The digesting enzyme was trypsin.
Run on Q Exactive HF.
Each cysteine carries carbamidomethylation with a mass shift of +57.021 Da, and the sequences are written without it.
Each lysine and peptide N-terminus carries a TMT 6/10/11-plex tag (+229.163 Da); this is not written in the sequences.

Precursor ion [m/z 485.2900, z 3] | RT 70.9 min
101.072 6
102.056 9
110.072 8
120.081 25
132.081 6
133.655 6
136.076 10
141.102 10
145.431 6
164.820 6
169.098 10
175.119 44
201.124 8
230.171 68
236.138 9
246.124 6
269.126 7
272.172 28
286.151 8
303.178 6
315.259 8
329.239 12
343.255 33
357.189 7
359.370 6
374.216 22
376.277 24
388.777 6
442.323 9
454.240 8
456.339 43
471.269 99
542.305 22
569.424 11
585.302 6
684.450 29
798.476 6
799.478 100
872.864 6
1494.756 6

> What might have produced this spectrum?
LLLDDLAPAQR - 0.90

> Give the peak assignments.
175.119 y1; 303.178 y2; 374.216 y3; 471.269 y4; 236.138 y4²⁺; 542.305 y5; 343.255 b1; 456.339 b2; 569.424 b3; 684.450 b4; 799.478 b5; 286.151 y2-NH3; 357.189 y3-NH3; 454.240 y4-NH3; 315.259 a1; 141.102 internal-AP-CO; 169.098 internal-AP; 101.072 Imm-Q; 230.171 cleaved tag

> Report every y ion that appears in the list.
y1, y2, y3, y4 and y5.

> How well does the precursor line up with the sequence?
With a calculated m/z of 485.2907, the error comes to -1.5 ppm.